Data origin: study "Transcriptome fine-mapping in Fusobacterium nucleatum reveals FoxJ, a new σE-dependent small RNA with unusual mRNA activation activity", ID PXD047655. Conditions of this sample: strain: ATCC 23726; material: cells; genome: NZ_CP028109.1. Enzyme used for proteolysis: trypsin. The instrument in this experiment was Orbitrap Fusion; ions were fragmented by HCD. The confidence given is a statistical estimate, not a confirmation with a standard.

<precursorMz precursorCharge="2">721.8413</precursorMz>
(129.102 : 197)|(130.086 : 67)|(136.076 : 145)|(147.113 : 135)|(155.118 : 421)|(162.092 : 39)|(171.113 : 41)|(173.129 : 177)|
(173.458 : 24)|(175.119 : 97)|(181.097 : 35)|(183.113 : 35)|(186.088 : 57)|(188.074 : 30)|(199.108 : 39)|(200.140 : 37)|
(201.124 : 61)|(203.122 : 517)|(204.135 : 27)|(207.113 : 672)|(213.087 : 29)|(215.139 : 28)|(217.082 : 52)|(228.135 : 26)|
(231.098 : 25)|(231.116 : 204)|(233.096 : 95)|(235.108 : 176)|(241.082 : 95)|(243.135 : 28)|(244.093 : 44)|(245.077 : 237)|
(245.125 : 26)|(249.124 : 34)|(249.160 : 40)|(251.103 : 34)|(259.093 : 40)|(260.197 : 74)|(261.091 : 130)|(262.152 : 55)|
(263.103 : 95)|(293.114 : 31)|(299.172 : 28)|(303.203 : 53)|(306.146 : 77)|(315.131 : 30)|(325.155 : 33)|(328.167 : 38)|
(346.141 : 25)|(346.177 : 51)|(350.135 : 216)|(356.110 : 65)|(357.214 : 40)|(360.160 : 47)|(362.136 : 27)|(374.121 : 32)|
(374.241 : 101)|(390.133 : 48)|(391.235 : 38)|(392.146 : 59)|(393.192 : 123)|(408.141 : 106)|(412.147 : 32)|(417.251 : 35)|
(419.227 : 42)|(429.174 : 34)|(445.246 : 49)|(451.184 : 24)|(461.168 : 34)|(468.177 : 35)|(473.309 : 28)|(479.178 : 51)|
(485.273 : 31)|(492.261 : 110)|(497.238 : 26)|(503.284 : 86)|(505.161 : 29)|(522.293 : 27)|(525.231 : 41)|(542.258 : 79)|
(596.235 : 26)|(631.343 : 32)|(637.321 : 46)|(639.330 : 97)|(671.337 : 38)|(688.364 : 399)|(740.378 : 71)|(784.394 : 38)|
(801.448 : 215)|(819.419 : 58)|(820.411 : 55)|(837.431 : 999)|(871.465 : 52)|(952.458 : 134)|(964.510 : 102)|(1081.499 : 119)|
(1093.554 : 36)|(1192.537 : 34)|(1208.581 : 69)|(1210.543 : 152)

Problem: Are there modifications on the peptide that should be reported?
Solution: The answer is no.

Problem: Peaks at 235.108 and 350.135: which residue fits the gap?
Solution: The spacing of 115.027 matches aspartate (D), whose residue mass is 115.027.

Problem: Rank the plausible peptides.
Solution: SFDEYIGQENLK
Estimated confidence: 0.99

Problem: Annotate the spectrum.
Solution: {"y1-H2O": 129.102, "y1-NH3": 130.086, "immonium Y": 136.076, "y1": 147.113, "a2": 207.113, "b2": 235.108, "y2": 260.197, "int. IGQ": 299.172, "int. GQE": 315.131, "b3": 350.135, "y3-NH3": 357.214, "y3": 374.241, "int. DEY-H2O": 390.133, "int. FDE": 392.146, "int. DEY": 408.141, "int. GQEN": 429.174, "a4": 451.184, "b4-H2O": 461.168, "b4": 479.178, "y4-H2O": 485.273, "y4": 503.284, "y5": 631.343, "y6-NH3": 671.337, "y6": 688.364, "y7": 801.448, "y8": 964.510, "y9": 1093.554, "y10": 1208.581}
Likely interfering peptide: VMEEDPTFVMSR (2+), giving y1 175.119, b2 231.116, y2 262.152, b3 360.160, y3 393.192, y4 492.261, y5 639.330, y6 740.378, y7 837.431, y8 952.458, y9 1081.499, y10 1210.543